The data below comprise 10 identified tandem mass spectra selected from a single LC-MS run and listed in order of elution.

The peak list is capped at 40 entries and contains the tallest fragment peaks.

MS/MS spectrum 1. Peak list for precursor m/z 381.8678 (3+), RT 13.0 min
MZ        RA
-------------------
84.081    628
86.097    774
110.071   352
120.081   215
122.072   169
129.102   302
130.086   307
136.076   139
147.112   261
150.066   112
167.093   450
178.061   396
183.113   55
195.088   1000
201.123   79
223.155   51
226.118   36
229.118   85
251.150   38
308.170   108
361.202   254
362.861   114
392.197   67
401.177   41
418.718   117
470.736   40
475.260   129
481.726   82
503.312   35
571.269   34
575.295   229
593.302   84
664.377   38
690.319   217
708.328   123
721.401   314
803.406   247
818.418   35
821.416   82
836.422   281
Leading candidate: GHLDGFRVDK (prob. 0.99)
Modified residues: none | Elemental formula: C50H78N16O15 | Monoisotopic mass: 1142.5833 Da | Mass error: -1.5 ppm | Bonds covered: 7 of 9
Ions assigned:
84.081 → imm K-NH3
86.097 → imm L/I
110.071 → imm H
120.081 → imm F
129.102 → y1-H2O
130.086 → y1-NH3
147.112 → y1
167.093 → a2
195.088 → b2
201.123 → internal-LD-CO
223.155 → internal-HL-CO
229.118 → internal-LD
251.150 → internal-HL
308.170 → b3
361.202 → y3
362.861 → y9+++
392.197 → b7++
418.718 → y7++
475.260 → y8++
664.377 → y5
721.401 → y6
818.418 → y7-H2O
836.422 → y7

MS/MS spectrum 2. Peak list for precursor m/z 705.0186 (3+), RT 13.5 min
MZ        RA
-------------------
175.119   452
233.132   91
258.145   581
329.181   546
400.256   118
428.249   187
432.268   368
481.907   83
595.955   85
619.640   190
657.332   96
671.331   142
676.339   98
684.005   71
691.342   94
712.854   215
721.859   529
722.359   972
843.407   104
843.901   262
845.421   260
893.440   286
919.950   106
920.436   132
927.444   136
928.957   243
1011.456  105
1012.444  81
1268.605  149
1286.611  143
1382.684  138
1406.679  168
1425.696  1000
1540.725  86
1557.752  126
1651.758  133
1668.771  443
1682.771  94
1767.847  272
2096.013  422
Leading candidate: SGLAVQDPSQREPNSDTRR (prob. 0.90)
Modified residues: none | Elemental formula: C84H141N31O33 | Monoisotopic mass: 2112.0308 Da | Mass error: +1.5 ppm | Bonds covered: 7 of 18
Ions assigned:
175.119 → y1
258.145 → b3
329.181 → b4
400.256 → a5
428.249 → b5
432.268 → y3
671.331 → b7
712.854 → y12-H2O++
721.859 → y12++
843.407 → y14++
845.421 → y7
919.950 → y16-NH3++
1425.696 → y12-NH3
1668.771 → y14-NH3
1767.847 → y15-NH3

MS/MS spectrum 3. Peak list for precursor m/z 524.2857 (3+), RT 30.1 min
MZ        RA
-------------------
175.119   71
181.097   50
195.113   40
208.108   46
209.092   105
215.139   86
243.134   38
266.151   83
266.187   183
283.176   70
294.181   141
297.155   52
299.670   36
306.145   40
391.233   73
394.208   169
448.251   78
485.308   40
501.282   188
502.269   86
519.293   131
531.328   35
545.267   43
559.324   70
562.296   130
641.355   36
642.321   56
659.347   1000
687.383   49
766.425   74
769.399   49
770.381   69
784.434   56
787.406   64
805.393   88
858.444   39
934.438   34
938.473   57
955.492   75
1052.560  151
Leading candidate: QPPPVPPAQPNSSVR (prob. 0.90)
Modified residues: none | Elemental formula: C69H111N21O21 | Monoisotopic mass: 1569.8263 Da | Mass error: +5.7 ppm | Bonds covered: 8 of 14
Ions assigned:
175.119 → y1
195.113 → internal-PP
208.108 → b2-H2O
209.092 → b2-NH3
266.151 → internal-PPA
294.181 → internal-PPV
297.155 → internal-PAQ
306.145 → b3-NH3
391.233 → internal-PPPV
394.208 → y7++
448.251 → y4
501.282 → b5-H2O
502.269 → b5-NH3
519.293 → b5
545.267 → y5-NH3
559.324 → internal-PPVPPA
562.296 → y5
642.321 → y6-NH3
659.347 → y6
766.425 → b8-H2O
769.399 → y7-H2O
770.381 → y7-NH3
784.434 → b8
787.406 → y7
858.444 → y8
938.473 → y9-NH3
955.492 → y9

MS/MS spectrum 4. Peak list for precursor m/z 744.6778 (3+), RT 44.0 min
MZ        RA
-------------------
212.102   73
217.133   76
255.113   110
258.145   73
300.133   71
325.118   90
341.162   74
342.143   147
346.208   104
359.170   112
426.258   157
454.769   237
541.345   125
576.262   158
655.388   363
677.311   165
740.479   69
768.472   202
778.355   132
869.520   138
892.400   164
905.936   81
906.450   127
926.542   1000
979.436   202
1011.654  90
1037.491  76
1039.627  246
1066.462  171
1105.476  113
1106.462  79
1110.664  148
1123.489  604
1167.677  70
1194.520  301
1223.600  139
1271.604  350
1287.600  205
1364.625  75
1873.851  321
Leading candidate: NPFGGGNAM(ox)VPHMSGTSLDAQK (prob. 0.90)
Modified residues: oxidation on M9 | Elemental formula: C93H146N28O32S2 | Monoisotopic mass: 2231.0099 Da | Mass error: +0.7 ppm | Bonds covered: 7 of 21
Ions assigned:
212.102 → b2
258.145 → y2-NH3
341.162 → b3-H2O
342.143 → b3-NH3
346.208 → y3
359.170 → b3
906.450 → y9
979.436 → b20++
1037.491 → y10
1271.604 → y12
1873.851 → y19
Likely also present: RATLVNLTGLAGSSNTTGDEQK, charge 3, m/z 745.05; its peaks: b5 541.345, y5 576.262, b6 655.388, y6 677.311, b7 768.472, y7 778.355, b8 869.520, y8 892.400, b9 926.542, b10 1039.627, y10 1066.462, b11 1110.664, y11 1123.489, b12 1167.677, y12 1194.520, y14 1364.625

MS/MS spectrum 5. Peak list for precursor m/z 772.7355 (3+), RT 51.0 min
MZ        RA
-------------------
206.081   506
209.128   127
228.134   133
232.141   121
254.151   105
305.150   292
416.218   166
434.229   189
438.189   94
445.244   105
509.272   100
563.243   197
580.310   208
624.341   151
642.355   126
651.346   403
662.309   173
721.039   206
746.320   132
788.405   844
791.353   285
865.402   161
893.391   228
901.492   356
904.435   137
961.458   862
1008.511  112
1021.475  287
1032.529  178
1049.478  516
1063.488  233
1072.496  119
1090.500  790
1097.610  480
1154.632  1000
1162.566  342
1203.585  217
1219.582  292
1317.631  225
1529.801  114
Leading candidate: VGPPQDHGNFIGPVIHAASFQK (prob. 0.90)
Modified residues: none | Elemental formula: C106H158N30O29 | Monoisotopic mass: 2315.1811 Da | Mass error: +1.5 ppm | Bonds covered: 9 of 21
Ions assigned:
254.151 → b3
509.272 → y4
580.310 → y5
651.346 → y6
788.405 → y7
901.492 → y8
1049.478 → b10
1097.610 → y10
1154.632 → y11
1162.566 → b11
1219.582 → b12

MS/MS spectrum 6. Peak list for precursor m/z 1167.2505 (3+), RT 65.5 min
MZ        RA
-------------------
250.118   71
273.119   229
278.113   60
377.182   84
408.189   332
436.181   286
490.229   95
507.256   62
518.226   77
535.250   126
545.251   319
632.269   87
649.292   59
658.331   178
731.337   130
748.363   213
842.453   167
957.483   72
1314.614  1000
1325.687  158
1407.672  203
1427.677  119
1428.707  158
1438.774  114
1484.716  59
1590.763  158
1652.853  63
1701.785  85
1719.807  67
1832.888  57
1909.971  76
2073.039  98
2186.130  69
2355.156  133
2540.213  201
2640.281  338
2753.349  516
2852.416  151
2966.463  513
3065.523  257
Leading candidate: SANYVNVIVADKQEHLQYLPMEDAIIHC(cam)TK (prob. 0.90)
Modified residues: carbamidomethylation on C28 | Elemental formula: C154H243N41O48S2 | Monoisotopic mass: 3498.7276 Da | Mass error: +0.6 ppm | Bonds covered: 14 of 29
Ions assigned:
250.118 → internal-NY-CO
273.119 → b3
278.113 → internal-NY
377.182 → internal-NYV
408.189 → y3
436.181 → b4
507.256 → a5
518.226 → b5-NH3
535.250 → b5
545.251 → y4
632.269 → b6-NH3
649.292 → b6
658.331 → y5
731.337 → b7-NH3
748.363 → b7
842.453 → y7
957.483 → y8
1314.614 → y11
1590.763 → y13
1701.785 → y14-NH3
1909.971 → b17
2073.039 → b18
2186.130 → b19
2540.213 → y21
2640.281 → b23-H2O

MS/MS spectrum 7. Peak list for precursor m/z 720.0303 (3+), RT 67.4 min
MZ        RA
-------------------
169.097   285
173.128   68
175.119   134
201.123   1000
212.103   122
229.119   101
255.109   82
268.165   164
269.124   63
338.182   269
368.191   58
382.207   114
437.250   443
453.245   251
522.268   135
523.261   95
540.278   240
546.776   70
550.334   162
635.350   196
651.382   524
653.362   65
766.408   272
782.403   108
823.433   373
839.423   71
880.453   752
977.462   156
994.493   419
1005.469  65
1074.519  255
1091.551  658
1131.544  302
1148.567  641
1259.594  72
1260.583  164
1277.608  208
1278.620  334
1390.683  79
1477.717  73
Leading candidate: DIPAVNASIEGPNGGDTIVYR (prob. 0.99)
Modified residues: none | Elemental formula: C93H148N26O33 | Monoisotopic mass: 2157.0702 Da | Mass error: -0.5 ppm | Bonds covered: 15 of 20
Ions assigned:
169.097 → internal-PA
175.119 → y1
201.123 → a2
212.103 → internal-PN
229.119 → b2
268.165 → internal-PAV
269.124 → internal-GPN
338.182 → y2
382.207 → internal-PAVN
437.250 → y3
453.245 → internal-PAVNA
540.278 → internal-PAVNAS
550.334 → y4
651.382 → y5
766.408 → y6
823.433 → y7
880.453 → y8
977.462 → y9-NH3
994.493 → y9
1074.519 → y10-NH3
1091.551 → y10
1131.544 → y11-NH3
1148.567 → y11
1259.594 → y12-H2O
1260.583 → y12-NH3
1277.608 → y12
1278.620 → b13
1390.683 → y13
1477.717 → y14

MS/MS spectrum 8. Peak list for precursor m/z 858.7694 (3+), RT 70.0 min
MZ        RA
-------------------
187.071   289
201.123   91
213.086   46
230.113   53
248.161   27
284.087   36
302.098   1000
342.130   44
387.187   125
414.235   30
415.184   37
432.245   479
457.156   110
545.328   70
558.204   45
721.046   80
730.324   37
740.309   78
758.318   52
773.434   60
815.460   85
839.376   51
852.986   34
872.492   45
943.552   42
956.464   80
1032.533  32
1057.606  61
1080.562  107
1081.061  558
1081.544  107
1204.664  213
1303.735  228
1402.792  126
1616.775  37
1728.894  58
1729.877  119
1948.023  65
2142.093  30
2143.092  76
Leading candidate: DADIPDEDTSLVVFNKGNVLPSTK (prob. 0.99)
Modified residues: none | Elemental formula: C112H180N28O41 | Monoisotopic mass: 2573.2861 Da | Mass error: +0.1 ppm | Bonds covered: 13 of 23
Ions assigned:
187.071 → b2
201.123 → internal-SL
213.086 → internal-PD
248.161 → y2
284.087 → b3-H2O
302.098 → b3
342.130 → internal-PDE
387.187 → a4
414.235 → y4-H2O
415.184 → b4
432.245 → y4
457.156 → internal-PDED
545.328 → y5
558.204 → internal-PDEDT
815.460 → y8
943.552 → y9
1057.606 → y10
1080.562 → y20++
1204.664 → y11
1303.735 → y12
1402.792 → y13
1948.023 → y18
2142.093 → y20-H2O
2143.092 → y20-H2O isotope

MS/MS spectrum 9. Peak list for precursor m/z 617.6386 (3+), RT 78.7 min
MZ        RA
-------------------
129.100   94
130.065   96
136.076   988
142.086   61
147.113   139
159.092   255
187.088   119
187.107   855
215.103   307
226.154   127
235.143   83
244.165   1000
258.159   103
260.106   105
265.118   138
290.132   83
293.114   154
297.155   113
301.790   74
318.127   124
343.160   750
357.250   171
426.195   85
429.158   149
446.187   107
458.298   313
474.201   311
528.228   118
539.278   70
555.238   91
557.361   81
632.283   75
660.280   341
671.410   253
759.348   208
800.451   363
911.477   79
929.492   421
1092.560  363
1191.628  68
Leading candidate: DVQMWVYEENVTLPK (prob. 0.99)
Modified residues: none | Elemental formula: C84H127N19O26S | Monoisotopic mass: 1849.8920 Da | Mass error: +1.0 ppm | Bonds covered: 13 of 14
Ions assigned:
136.076 → imm Y
147.113 → y1
159.092 → imm W
187.107 → a2
215.103 → b2
226.154 → y2-H2O
244.165 → y2
260.106 → internal-QM
265.118 → internal-YE-CO
290.132 → internal-MW-CO
293.114 → internal-YE
318.127 → internal-MW
343.160 → b3
357.250 → y3
446.187 → internal-QMW
458.298 → y4
474.201 → b4
557.361 → y5
632.283 → a5
660.280 → b5
671.410 → y6
759.348 → b6
800.451 → y7
911.477 → y8-H2O
929.492 → y8
1092.560 → y9
1191.628 → y10

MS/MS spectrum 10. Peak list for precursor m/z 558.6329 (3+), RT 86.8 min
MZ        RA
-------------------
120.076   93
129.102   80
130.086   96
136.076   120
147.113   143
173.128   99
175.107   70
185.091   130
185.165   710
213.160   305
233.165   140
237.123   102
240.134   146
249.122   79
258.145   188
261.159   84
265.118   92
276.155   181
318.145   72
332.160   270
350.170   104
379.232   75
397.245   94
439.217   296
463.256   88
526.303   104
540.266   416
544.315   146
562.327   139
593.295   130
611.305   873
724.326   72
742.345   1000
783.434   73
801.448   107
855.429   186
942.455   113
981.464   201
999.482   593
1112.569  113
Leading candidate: LVTTFIGSLMATYEK (prob. 0.99)
Modified residues: none | Elemental formula: C77H124N16O23S | Monoisotopic mass: 1672.8746 Da | Mass error: +1.4 ppm | Bonds covered: 11 of 14
Ions assigned:
129.102 → y1-H2O
130.086 → y1-NH3
136.076 → imm Y
147.113 → y1
185.165 → a2
213.160 → b2
233.165 → internal-FI-CO
237.123 → internal-TY-CO
249.122 → internal-TF
258.145 → y2-H2O
261.159 → internal-FI
265.118 → internal-TY
276.155 → y2
332.160 → internal-TTF-H2O
350.170 → internal-TTF
397.245 → b4-H2O
439.217 → y3
463.256 → internal-TTFI
540.266 → y4
544.315 → b5-H2O
562.327 → b5
593.295 → y5-H2O
611.305 → y5
742.345 → y6
801.448 → b8-H2O
855.429 → y7
942.455 → y8
981.464 → y9-H2O
999.482 → y9
1112.569 → y10

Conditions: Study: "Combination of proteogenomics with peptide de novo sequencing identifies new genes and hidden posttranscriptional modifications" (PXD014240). Taxon: Sordaria macrospora. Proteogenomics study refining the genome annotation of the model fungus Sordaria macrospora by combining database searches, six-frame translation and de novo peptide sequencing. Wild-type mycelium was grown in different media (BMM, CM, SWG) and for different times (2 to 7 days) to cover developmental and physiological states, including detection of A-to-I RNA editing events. Enzymatic digestion was performed using trypsin.